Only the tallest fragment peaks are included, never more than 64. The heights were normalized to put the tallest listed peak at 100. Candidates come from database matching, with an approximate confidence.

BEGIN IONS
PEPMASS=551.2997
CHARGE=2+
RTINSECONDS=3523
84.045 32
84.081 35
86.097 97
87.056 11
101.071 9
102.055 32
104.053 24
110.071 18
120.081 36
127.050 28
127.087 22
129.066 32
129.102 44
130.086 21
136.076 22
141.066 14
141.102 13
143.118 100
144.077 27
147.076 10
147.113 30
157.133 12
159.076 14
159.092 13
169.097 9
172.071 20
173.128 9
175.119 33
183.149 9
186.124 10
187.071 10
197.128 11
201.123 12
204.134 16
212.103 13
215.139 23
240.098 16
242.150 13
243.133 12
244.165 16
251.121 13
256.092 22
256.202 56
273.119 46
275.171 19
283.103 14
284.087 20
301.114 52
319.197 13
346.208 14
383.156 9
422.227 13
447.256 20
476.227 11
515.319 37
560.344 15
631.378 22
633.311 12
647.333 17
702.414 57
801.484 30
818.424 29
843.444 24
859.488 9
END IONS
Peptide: [Carbamidomethyl]-NEVAALTAAGK
Confidence: leaning
Close rivals: NE[Carbamidomethyl]VAALTAAGK (doubtful)
Neutral mass: 1100.585 Da
Fragment assignments under the best match:
147.113: y1
204.134: y2
275.171: y3
346.208: y4
447.256: y5
560.344: y6
631.378: y7
702.414: y8
801.484: y9
172.071: b1
301.114: b2
129.102: y1-H2O
130.086: y1-NH3
186.124: y2-H2O
283.103: b2-H2O
284.087: b2-NH3
383.156: b3-NH3
144.077: a1
273.119: a2
242.150: int. VAA
84.045: immonium E-H2O
84.081: immonium K-NH3
86.097: immonium L/I
87.056: immonium N
102.055: immonium E

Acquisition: The sample originates from Mus musculus. Experimental condition: genotype: wild type. Peptides were generated by digestion with trypsin. Fragmentation: HCD; instrument: Q Exactive Plus.